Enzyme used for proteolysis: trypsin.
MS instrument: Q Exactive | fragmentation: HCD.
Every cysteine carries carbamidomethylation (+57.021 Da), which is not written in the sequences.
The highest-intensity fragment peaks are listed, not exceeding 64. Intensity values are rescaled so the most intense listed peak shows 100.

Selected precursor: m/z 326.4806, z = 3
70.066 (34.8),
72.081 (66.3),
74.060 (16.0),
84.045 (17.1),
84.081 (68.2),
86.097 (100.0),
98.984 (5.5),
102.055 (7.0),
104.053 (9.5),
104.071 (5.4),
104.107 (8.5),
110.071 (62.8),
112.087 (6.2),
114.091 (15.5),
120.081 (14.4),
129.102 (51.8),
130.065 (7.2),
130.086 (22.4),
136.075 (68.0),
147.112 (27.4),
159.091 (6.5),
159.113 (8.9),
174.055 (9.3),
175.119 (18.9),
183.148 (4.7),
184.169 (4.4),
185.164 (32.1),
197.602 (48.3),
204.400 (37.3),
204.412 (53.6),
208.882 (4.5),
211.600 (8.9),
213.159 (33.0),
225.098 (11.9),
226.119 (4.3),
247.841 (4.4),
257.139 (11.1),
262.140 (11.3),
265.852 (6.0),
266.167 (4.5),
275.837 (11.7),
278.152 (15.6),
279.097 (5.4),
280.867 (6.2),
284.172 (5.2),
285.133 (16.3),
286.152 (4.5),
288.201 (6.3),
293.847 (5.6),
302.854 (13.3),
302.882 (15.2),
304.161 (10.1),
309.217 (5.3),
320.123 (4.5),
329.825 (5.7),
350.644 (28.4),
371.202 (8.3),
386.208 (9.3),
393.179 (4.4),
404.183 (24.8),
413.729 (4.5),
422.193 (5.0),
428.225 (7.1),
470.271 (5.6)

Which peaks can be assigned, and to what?
147.112: y(1), 74.060: y(1)++, 278.152: y(2), 393.179: y(3), 285.133: b(2), 422.193: b(3), 211.600: b(3)++, 350.644: b(5)++, 129.102: y(1)-H2O, 130.086: y(1)-NH3, 404.183: b(3)-H2O, 257.139: a(2), 84.081: imm K-NH3, 104.053: imm M, 110.071: imm H, 120.081: imm F, 136.075: imm Y

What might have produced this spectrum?
HFHYDMK (prob. 0.95)